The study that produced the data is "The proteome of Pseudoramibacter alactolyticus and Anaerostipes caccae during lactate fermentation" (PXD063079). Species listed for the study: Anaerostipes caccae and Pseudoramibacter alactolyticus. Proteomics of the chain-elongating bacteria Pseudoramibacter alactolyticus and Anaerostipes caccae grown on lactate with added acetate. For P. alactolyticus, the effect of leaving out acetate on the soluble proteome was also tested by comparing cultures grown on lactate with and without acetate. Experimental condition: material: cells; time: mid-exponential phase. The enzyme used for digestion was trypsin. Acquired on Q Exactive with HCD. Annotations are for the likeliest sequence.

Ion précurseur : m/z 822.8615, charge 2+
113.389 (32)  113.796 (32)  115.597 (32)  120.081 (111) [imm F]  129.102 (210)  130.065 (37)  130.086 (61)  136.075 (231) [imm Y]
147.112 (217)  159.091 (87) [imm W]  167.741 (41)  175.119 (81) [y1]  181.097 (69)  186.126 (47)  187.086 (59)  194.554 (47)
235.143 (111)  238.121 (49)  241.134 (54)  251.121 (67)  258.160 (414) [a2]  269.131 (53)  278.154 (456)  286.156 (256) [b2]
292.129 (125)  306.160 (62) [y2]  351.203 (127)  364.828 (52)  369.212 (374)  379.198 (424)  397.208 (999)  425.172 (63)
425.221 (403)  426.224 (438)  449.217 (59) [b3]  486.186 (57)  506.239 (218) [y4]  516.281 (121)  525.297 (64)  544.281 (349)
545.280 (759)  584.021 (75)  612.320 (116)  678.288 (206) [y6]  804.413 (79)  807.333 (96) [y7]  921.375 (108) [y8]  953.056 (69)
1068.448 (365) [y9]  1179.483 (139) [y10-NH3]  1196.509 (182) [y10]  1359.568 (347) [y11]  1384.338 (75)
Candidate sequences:
1. WVYQFNEGN(+0.98)AEMR (secure)
Calculated monoisotopic mass: 1643.7038 Da | Precursor error: +2.8 ppm | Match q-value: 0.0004 | Protein match: Pyruvate, phosphate dikinase (ppdK, B0MAG9) | Protein positions: 5-17 | Observed mass: 1643.708 Da